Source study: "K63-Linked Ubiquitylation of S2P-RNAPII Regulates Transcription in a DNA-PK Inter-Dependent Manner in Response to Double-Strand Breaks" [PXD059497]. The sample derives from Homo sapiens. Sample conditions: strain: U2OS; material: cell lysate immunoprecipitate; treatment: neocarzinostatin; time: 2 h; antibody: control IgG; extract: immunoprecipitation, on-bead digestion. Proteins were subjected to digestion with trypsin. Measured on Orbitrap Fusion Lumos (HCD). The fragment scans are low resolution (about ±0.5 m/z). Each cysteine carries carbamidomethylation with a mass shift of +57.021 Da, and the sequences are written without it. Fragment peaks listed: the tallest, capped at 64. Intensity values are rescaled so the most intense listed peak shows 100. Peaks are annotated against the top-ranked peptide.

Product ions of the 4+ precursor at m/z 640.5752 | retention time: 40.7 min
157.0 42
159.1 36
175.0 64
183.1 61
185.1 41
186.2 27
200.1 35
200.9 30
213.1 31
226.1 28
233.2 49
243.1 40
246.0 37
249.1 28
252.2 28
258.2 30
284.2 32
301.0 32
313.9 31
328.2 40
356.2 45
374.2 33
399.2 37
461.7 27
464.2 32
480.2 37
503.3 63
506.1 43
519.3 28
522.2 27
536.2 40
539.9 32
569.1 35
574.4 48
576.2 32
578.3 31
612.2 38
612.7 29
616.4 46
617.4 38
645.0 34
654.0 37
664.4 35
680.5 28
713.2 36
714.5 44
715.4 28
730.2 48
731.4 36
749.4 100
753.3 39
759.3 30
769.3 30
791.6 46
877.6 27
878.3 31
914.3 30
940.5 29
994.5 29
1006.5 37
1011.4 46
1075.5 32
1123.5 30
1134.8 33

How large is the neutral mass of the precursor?
First m/z − 1.00728, then × 4: 2558.272 Da.

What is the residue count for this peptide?
22 residues in total.

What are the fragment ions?
- y1, 175.0
- y2, 246.0
- y3, 374.2
- y4, 503.3
- y4^2, 252.2
- y5, 616.4
- y6, 730.2
- y7, 877.6
- y8, 1006.5
- y9, 1134.8
- y13^3, 522.2
- y14^3, 574.4
- y18^2, 1075.5
- y19^2, 1123.5
- b2, 200.1
- b3, 313.9
- b13^2, 713.2
- y1-H2O, 157.0
- y3-H2O, 356.2

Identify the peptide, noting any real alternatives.
QANPSVLERDVDTQEFNLEKAR
Confidence: very high, 99%

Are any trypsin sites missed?
n = 2; after R9 and K20.